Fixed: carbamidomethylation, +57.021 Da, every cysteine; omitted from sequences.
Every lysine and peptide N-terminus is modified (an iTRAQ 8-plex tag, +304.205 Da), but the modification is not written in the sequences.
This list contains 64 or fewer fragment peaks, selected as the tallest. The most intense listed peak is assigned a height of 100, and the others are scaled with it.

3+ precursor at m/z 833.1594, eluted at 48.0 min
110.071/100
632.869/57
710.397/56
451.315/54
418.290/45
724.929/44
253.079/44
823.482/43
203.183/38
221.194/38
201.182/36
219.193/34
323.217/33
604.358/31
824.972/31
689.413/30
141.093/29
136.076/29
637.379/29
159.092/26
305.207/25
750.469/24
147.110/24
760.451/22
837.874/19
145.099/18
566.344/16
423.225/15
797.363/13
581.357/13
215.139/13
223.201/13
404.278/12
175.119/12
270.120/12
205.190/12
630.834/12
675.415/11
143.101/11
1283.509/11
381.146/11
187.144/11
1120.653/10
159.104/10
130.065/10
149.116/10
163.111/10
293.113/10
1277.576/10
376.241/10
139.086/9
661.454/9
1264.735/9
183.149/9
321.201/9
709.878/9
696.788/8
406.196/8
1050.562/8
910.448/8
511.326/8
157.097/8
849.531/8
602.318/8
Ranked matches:
1. VRPPAPVADGIAAEVLADK - 99%
Mods: only the fixed ones
Elemental formula: C98[13C]14H189N29[15N]2O32
Calculated mass: 2496.4525 Da
Intensity explained: 28%
Bonds covered: 12 of 18
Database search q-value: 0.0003
Source protein: Sec16 Sec23-binding domain-containing protein (C7M84_005464, A0A423THR9)
Protein positions: 471-489
Organism: Penaeus vannamei
Neutral mass: 2496.456 Da
Residues the ladder does not order: R2-V7, A8-D9
Ion assignments: 632.869 [b10^2+]; 451.315 [y1]; 724.929 [b12^2+]; 604.358 [b9^2+]; 824.972 [b14^2+]; 689.413 [b11^2+]; 637.379 [y3]; 750.469 [y4]; 760.451 [b13^2+]; 566.344 [y2]; 404.278 [b1]; 1120.653 [y8]; 1264.735 [b10]; 511.326 [b7^2+]; 849.531 [y5]

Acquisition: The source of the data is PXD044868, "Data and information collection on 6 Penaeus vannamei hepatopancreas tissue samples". Material from Penaeus vannamei was analysed. Sample details: material: hepatopancreas; treatment: white spot syndrome virus infection; time: 12 h post infection. The protein sample was treated with trypsin for digestion. Instrument used: Q Exactive HF.